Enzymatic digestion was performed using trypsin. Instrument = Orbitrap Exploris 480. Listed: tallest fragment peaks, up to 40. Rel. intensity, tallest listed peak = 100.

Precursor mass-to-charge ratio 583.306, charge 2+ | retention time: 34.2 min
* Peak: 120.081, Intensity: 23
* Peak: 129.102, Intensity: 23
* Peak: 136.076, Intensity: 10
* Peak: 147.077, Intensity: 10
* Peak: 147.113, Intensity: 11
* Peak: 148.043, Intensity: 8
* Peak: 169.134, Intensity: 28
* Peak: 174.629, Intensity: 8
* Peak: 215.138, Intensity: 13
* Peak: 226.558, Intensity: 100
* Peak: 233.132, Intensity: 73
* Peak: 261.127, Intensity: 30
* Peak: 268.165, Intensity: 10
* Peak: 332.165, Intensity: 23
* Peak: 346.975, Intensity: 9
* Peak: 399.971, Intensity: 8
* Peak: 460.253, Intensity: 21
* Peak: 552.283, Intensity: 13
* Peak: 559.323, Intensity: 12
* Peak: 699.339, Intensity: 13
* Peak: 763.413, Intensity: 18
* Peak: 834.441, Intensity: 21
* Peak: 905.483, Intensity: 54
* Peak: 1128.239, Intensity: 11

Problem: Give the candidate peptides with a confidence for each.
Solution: M[+15.9949]IAAGFVANGAK 99%

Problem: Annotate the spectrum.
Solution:
| m/z | ion |
|---|---|
| 120.081 | F immonium |
| 129.102 | y(1)-H2O |
| 147.113 | y(1) |
| 233.132 | a(2) |
| 261.127 | b(2) |
| 268.165 | b(3)-CH4SO |
| 332.165 | b(3) |
| 460.253 | y(5) |
| 559.323 | y(6) |
| 763.413 | y(8) |
| 834.441 | y(9) |
| 905.483 | y(10) |

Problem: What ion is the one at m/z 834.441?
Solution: The peak at m/z 834.441 comes from y(9), that is, the last 9 residues (AGFVANGAK), charge 1+.

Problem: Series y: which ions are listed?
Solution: y1, y5, y6, y8, y9 and y10.

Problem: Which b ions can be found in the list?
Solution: b2 and b3.